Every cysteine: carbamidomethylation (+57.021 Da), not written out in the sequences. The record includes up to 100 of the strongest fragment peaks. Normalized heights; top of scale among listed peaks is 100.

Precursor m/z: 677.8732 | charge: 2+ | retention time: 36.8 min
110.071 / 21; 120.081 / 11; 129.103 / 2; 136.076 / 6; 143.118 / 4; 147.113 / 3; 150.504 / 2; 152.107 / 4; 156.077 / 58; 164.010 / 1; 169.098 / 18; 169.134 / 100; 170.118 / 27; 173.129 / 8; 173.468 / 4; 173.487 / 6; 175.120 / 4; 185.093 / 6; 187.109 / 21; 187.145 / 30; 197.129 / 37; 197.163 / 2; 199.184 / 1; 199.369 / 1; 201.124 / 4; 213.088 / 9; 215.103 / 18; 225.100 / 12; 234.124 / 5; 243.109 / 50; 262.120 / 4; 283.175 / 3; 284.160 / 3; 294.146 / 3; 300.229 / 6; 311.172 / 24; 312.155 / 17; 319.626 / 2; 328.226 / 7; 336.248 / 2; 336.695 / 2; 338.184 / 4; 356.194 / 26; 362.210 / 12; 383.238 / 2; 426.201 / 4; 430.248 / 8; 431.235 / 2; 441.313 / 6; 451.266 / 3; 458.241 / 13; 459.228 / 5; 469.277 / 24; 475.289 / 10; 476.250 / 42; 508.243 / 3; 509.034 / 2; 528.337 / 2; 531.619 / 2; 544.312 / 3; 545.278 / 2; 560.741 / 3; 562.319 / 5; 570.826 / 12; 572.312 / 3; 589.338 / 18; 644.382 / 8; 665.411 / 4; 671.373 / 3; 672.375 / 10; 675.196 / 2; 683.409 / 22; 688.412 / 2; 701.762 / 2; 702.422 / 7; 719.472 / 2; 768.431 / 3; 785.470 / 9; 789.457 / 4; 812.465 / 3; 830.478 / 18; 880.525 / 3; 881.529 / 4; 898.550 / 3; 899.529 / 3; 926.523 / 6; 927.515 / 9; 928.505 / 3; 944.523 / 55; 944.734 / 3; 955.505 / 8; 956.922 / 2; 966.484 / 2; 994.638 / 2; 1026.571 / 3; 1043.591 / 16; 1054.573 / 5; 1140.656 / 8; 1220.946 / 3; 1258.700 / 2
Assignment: VDPVNFK[+86.0368]LLSH [90%]
Mods: hydroxyisobutyrylation on K7
Bonds covered: 9 of 10
Neutral mass: 1353.732 Da
Stretches of unproven order: V1-D2
Assignments: 169.134 int PV-CO; 156.077 y1; 944.523 y7; 243.109 y2; 476.250 int NFK[+86.0368]; 197.129 int PV; 356.194 y3; 311.172 int PVN; 469.277 y4; 683.409 y5; 187.109 a2; 110.071 imm H; 830.478 y6; 215.103 b2; 589.338 int NFK[+86.0368]L; 312.155 b3; 1043.591 y8; 458.241 int PVNF; 225.100 y2-H2O; 362.210 int FK[+86.0368]; 570.826 y9²⁺; 120.081 imm F; 672.375 int PVNFK[+86.0368]; 475.289 int FK[+86.0368]L; 213.088 int DP; 173.129 int LS-CO; 328.226 int K[+86.0368]L; 185.093 int DP-CO; 300.229 int K[+86.0368]L-CO; 234.124 int NF-CO; 338.184 y3-H2O; 262.120 int NF; 201.124 int LS; 426.201 int DPVN; 812.465 y6-H2O; 508.243 b5-NH3; 284.160 a3; 451.266 y4-H2O; 294.146 b3-H2O; 1026.571 y8-NH3; 528.337 int K[+86.0368]LLS

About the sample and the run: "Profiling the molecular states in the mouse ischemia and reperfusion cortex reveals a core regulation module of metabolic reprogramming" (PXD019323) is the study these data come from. The specimen is from Mus musculus. The study examines how lactate accumulating during the ischemia stage of ischemic stroke affects brain injury through protein lysine lactylation. Label-free proteome and lactylproteome profiling compared mouse ischemic cortex from sham mice, mice after 6 h ischemia, and mice after 1.5 h ischemia plus 24 h reperfusion, with three replicates per group. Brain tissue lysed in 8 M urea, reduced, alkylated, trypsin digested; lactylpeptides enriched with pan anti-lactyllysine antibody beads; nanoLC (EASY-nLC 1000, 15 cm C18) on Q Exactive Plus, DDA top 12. Digest: trypsin. Instrument and fragmentation method: Q Exactive Plus, HCD.